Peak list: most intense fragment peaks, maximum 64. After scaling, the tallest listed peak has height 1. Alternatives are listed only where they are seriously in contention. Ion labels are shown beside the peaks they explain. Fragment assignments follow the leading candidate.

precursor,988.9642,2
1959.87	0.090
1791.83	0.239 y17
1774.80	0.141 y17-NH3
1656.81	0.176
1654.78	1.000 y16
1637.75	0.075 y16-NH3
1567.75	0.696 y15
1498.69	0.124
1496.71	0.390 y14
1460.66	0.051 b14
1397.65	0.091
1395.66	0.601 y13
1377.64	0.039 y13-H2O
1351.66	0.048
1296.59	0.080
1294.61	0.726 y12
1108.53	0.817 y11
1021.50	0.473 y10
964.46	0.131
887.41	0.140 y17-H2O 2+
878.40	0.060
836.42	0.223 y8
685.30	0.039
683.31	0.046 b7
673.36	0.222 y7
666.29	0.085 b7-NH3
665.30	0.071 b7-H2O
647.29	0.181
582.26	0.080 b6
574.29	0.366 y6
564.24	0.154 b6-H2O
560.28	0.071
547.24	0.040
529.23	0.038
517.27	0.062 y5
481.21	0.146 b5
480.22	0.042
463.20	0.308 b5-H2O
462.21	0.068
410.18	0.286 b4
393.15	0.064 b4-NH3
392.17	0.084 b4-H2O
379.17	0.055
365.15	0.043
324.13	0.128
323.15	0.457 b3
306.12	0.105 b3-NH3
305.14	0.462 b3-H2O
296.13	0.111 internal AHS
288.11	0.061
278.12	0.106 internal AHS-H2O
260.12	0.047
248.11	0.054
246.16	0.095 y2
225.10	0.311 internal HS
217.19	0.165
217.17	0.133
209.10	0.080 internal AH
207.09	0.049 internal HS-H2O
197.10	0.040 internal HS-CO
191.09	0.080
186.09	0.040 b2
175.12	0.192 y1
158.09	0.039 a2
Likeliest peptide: NAHSATTWSGQYVGGAE[+14.0157]AR, probability 85%; else another sequence or form, probability 15%
PTMs: methylation on E17 | Elemental formula: C84H125N27O29 | Error: +0.1 ppm | Residues whose order the peaks leave open: N1-A2, G10-Q11, G15-E17

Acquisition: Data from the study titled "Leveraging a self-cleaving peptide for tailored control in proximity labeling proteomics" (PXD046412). organism=Homo sapiens. Sample conditions: material: cells; extract: streptavidin pull-down of biotinylated proteins. Digestion enzyme: trypsin. What were the spectra measured on? Q Exactive HF. Fragment m/z values are singly charged equivalents where a charge could be assigned, and as recorded otherwise.